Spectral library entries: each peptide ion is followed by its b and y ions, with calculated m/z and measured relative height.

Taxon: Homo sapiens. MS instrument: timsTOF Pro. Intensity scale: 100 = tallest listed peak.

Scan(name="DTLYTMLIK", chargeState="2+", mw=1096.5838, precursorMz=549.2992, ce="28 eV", data=[(373.281, 84, "y3"), (504.321, 86, "y4"), (605.369, 37, "y5"), (768.432, 100, "y6"), (881.516, 86, "y7")])

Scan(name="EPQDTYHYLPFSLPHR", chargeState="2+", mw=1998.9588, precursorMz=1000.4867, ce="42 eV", data=[(409.231, 32, "y3"), (853.468, 53, "y7"), (1129.615, 17, "y9"), (1147.505, 55, "b9"), (1266.674, 100, "y10"), (1429.738, 48, "y11")])

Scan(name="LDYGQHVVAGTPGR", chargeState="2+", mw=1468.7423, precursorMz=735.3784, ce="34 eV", data=[(329.193, 80, "y3"), (392.182, 38, "b3"), (430.241, 84, "y4"), (487.262, 31, "y5"), (558.299, 64, "y6"), (577.262, 66, "b5"), (657.368, 100, "y7"), (714.321, 97, "b6"), (756.436, 51, "y8"), (813.389, 54, "b7"), (893.495, 48, "y9"), (912.457, 85, "b8"), (983.495, 16, "b9"), (1021.554, 15, "y10"), (1141.564, 64, "b11"), (1241.639, 31, "y12"), (1295.638, 33, "b13")])

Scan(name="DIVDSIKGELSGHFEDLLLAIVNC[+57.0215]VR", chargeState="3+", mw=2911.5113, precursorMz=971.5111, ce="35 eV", data=[(328.187, 49, "b3"), (548.261, 28, "y4"), (647.329, 47, "y5"), (676.346, 100, "b13++"), (760.413, 22, "y6"), (831.451, 39, "y7"), (928.457, 23, "b17++"), (944.535, 75, "y8"), (984.999, 49, "b18++"), (1041.541, 20, "b19++"), (1077.060, 39, "b20++"), (1133.602, 18, "b21++"), (1135.602, 31, "y20++"), (1170.703, 10, "y10"), (1183.136, 40, "b22++"), (1293.173, 36, "y23++"), (1369.707, 53, "b25++"), (1414.772, 23, "y12")])

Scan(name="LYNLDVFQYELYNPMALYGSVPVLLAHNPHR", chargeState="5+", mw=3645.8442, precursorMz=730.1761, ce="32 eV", data=[(391.198, 7, "b3"), (409.231, 16, "y3"), (422.730, 39, "y7++"), (504.282, 34, "b4"), (523.274, 22, "y4"), (528.807, 27, "y9++"), (577.333, 100, "y10++"), (619.309, 43, "b5"), (660.332, 42, "y5"), (670.383, 21, "y12++"), (698.894, 31, "y13++"), (718.377, 37, "b6"), (731.370, 35, "y6"), (780.426, 45, "y14++"), (836.968, 26, "y15++"), (844.454, 18, "y7"), (865.445, 7, "b7"), (872.486, 43, "y16++"), (938.007, 9, "y17++"), (957.538, 7, "y8"), (986.533, 37, "y18++"), (1043.554, 45, "y19++"), (1153.659, 13, "y10"), (1156.567, 9, "b9"), (1285.610, 14, "b10"), (1561.757, 7, "b12")])

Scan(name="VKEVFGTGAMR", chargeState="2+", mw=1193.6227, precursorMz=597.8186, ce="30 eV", data=[(357.213, 58, "b3"), (592.287, 44, "y6"), (739.356, 100, "y7"), (838.424, 21, "y8"), (967.467, 69, "y9")])